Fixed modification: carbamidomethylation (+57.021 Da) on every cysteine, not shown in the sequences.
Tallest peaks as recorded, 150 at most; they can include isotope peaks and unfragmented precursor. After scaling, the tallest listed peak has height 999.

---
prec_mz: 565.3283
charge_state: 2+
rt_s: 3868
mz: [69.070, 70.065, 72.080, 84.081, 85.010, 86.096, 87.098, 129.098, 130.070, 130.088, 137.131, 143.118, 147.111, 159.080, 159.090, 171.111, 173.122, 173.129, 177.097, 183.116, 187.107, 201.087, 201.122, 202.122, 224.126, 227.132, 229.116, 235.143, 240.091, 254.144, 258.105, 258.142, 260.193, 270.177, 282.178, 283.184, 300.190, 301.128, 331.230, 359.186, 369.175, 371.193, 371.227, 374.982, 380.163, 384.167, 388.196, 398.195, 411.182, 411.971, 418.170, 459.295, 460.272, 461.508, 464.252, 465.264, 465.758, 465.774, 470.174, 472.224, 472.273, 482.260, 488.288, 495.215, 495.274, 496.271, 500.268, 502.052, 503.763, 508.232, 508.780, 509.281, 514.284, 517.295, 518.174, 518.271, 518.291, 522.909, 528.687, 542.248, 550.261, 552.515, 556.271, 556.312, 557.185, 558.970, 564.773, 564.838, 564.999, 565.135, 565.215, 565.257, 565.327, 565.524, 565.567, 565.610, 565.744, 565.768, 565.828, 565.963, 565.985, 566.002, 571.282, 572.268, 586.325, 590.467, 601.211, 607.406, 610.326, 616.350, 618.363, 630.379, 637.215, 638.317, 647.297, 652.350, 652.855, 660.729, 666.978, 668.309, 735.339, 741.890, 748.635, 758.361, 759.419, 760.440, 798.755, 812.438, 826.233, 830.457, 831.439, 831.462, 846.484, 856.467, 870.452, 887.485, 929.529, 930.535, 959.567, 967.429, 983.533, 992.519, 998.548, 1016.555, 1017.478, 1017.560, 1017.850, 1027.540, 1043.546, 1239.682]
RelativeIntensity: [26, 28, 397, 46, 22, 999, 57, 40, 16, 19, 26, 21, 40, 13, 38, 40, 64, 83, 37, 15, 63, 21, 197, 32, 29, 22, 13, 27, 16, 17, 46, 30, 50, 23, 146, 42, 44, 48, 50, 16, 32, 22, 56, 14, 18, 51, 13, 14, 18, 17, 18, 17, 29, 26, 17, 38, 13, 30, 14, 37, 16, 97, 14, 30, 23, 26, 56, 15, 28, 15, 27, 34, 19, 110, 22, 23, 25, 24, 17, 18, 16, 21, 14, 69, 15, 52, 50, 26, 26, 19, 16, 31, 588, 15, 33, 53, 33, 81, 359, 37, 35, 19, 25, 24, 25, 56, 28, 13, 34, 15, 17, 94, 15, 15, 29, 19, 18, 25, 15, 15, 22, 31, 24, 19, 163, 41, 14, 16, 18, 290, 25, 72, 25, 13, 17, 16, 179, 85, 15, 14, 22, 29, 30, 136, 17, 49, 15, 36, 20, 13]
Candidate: ISVAELGEALK - 99%
Theoretical neutral mass: 1128.6390 Da | Mass error: +2.7 ppm | Share of listed intensity explained: 53% | Bond coverage: 10 of 10 | Measured neutral mass: 1128.642 Da | Residues whose order the peaks leave open: none
Identified fragments: 147.111: y1+ | 260.193: y2+ | 331.230: y3+ | 460.272: y4+ | 517.295: y5+ | 630.379: y6+ | 759.419: y7+ | 830.457: y8+ | 929.529: y9+ | 465.264: y9++ | 1016.555: y10+ | 508.780: y10++ | 201.122: b2+ | 300.190: b3+ | 371.227: b4+ | 500.268: b5+ | 870.452: b9+ | 983.533: b10+ | 130.088: y1-NH3+ | 812.438: y8-H2O+ | 998.548: y10-H2O+ | 282.178: b3-H2O+ | 482.260: b5-H2O+ | 173.129: a2+ | 472.273: a5+ | 556.312: prec-H2O++ | 143.118: int(VA-CO) | 171.111: int(VA) | 187.107: int(SV) | 201.087: int(AE) | 258.105: int(GEA) | 258.142: int(SVA) | 72.080: imm V | 84.081: imm K-NH3 | 86.096: imm L/I | 87.098: imm L/I 13C | 283.184: b3-H2O+ 13C | 831.462: y8+ 13C | 930.535: y9+ 13C | 1017.560: y10+ 13C

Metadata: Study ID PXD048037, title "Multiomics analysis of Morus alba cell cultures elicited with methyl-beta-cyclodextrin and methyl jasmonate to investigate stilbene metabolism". Sample species: Morus alba. Proteins were subjected to digestion with trypsin. Mass spectrometer 6550 iFunnel Q-TOF LC/MS, fragmentation CID.